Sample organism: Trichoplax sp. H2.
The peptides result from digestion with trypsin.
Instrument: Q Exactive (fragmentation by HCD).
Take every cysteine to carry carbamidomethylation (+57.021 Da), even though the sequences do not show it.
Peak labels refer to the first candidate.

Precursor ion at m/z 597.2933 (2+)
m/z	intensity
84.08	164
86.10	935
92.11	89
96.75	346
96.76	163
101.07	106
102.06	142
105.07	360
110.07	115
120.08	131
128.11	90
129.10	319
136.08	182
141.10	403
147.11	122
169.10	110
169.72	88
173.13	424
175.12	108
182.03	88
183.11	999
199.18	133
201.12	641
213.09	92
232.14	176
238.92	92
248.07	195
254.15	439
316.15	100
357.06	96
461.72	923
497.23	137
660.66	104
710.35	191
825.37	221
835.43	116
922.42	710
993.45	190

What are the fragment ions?
| m/z | ion |
|---|---|
| 175.12 | y1 |
| 710.35 | y6 |
| 825.37 | y7 |
| 922.42 | y8 |
| 461.72 | y8^2 |
| 993.45 | y9 |
| 497.23 | y9^2 |
| 201.12 | b2 |
| 183.11 | b2-H2O |
| 254.15 | b3-H2O |
| 173.13 | a2 |
| 141.10 | internal AP-CO |
| 169.10 | internal AP |
| 213.09 | internal PD |
| 316.15 | internal SDI |
| 86.10 | imm(L/I) |
| 136.08 | imm(Y) |

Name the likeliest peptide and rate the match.
1. VTAPDGSDIYR (99%)